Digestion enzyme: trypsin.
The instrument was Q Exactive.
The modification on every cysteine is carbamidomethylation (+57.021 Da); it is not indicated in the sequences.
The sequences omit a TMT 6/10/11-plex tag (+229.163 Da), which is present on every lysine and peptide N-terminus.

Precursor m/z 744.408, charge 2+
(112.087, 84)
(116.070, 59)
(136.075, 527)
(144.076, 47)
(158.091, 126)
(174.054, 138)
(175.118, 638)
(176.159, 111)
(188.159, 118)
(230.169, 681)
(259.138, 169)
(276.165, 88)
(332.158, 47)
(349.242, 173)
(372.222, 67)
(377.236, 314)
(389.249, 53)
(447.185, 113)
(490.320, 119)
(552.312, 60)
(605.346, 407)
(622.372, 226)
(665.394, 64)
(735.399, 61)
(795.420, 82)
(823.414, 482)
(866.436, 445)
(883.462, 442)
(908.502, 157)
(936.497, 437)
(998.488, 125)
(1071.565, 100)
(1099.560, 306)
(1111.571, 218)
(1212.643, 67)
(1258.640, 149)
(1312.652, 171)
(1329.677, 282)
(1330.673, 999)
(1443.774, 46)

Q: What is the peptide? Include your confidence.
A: FLDW[Dioxidation]LYLTR (0.90)

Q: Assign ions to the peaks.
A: 112.09 is Imm-R-NH3, 136.08 is Imm-Y, 158.09 is y1-NH3, 175.12 is y1, 230.17 is cleaved tag, 259.14 is y2-NH3, 276.17 is y2, 332.16 is int(W[Dioxidation]L), 349.24 is a1, 372.22 is y3-NH3, 377.24 is b1, 389.25 is y3, 447.19 is int(LDW[Dioxidation]), 490.32 is b2, 552.31 is y4, 605.35 is b3, 665.39 is y5, 735.40 is prec-H2O^2+, 795.42 is a4, 823.41 is b4, 866.44 is y6-NH3, 883.46 is y6, 908.50 is a5, 936.50 is b5, 998.49 is y7, 1071.57 is a6, 1099.56 is b6, 1111.57 is y8, 1212.64 is b7

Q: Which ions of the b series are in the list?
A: b1, b2, b3, b4, b5, b6 and b7.